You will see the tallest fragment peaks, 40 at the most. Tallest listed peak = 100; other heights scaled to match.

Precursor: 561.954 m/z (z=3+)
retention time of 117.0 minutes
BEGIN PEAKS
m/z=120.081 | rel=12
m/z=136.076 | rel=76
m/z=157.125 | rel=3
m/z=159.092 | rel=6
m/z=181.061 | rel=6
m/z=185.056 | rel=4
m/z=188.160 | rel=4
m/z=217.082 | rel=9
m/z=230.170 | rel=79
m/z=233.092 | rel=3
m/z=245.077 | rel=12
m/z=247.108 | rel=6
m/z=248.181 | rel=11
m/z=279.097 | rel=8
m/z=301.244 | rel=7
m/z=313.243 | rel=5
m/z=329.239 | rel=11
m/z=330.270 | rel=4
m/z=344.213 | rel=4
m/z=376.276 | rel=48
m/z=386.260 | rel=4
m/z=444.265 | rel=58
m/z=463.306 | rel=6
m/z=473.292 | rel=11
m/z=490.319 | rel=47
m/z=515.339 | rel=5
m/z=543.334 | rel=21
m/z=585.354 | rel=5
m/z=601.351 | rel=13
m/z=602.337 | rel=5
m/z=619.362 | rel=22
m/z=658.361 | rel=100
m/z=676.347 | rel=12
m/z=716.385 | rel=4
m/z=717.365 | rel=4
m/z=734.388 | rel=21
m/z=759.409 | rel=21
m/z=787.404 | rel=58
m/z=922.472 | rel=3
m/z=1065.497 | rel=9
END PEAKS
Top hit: (+229.16)-VDVDEYDENK(+229.16)
Confidence in the match: 0.99
Molecular formula: C67[13C]8H116N14[15N]2O27
Cleavages seen: 9 of 9
Protein's organism: Homo sapiens
Order not fixed by the main ion series: none
Explained peaks: 376.276 [y1], 490.319 [y2], 619.362 [y3], 734.388 [y4], 329.239 [b1], 444.265 [b2], 543.334 [b3], 658.361 [b4], 787.404 [b5], 1065.497 [b7], 473.292 [y2-NH3], 601.351 [y3-H2O], 602.337 [y3-NH3], 717.365 [y4-NH3], 301.244 [a1], 515.339 [a3], 759.409 [a5], 217.082 [internal-DE-CO], 245.077 [internal-DE], 279.097 [internal-YD], 136.076 [Y immonium], 230.170 [cleaved tag]

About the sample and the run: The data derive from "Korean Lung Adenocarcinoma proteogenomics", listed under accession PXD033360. Sample organism: Homo sapiens. Sample conditions: material: lung tissue; clinical group: never-smoker lung adenocarcinoma without EGFR or ALK alteration; extract: tryptic peptides, high-pH reversed-phase fraction, global proteome; fraction: 5. Proteins were subjected to digestion with trypsin. Spectra were acquired by HCD fragmentation; the instrument was Q Exactive.